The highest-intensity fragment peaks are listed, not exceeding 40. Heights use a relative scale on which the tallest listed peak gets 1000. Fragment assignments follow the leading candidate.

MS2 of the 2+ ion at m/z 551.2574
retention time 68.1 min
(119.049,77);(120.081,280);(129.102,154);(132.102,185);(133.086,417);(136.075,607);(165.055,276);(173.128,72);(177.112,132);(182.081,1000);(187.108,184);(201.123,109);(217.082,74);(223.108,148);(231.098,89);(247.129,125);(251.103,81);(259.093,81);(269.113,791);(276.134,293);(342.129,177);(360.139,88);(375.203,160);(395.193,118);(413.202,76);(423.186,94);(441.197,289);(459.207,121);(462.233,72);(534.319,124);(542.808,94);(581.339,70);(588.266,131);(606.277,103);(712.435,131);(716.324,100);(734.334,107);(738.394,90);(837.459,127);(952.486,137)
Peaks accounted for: y1 = 182.081, y2 = 269.113, Y immonium = 136.075, int FQ = 276.134, b4-H2O = 441.197, F immonium = 120.081, int VS = 187.108, b3-H2O = 342.129, int VFQ = 375.203, b5-H2O = 588.266, b4 = 459.207, int TV = 201.123, b6 = 734.334, b5 = 606.277, b6-H2O = 716.324, a2 = 231.098, b3 = 360.139, y2-H2O = 251.103, b2 = 259.093, int FQVS = 462.233, int TV-CO = 173.128
ID: EETVFQVSY, 99%
Mods: none
Calculated monoisotopic mass: 1100.5026 Da
Precursor error: -2.1 ppm
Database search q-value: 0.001
Taxon: Homo sapiens

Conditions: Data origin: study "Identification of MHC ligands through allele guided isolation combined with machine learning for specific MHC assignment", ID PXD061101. Derived from Homo sapiens. Sample details: strain: LP-1; material: cell line MHC class I immunopeptides; extract: 20% acetonitrile C18 elution. Digestion: none; peptides measured without protease treatment. The fragmentation method was HCD, and the measurements were made on Q Exactive.